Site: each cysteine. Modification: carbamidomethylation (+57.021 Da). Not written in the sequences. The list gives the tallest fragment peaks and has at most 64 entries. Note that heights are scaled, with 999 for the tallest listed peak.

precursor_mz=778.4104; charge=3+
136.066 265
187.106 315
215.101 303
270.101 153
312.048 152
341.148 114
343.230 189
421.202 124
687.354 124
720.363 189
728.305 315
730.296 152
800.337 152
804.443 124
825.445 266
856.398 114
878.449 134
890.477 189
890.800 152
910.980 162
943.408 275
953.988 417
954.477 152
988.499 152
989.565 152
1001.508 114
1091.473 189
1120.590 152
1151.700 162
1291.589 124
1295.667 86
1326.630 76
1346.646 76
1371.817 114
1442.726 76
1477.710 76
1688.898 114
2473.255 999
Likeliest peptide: DVVLSDAMMGYLHFIANIPVK (60%)
Annotated peaks: 187.106 = a2, 215.101 = b2, 343.230 = y3, 953.988 = y17++, 1001.508 = y18-H2O++, 1151.700 = y10

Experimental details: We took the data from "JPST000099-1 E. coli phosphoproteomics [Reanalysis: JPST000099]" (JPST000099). The sample analysed here came from Escherichia coli. Protein digestion was performed with trypsin. Acquisition instrument: TripleTOF 5600.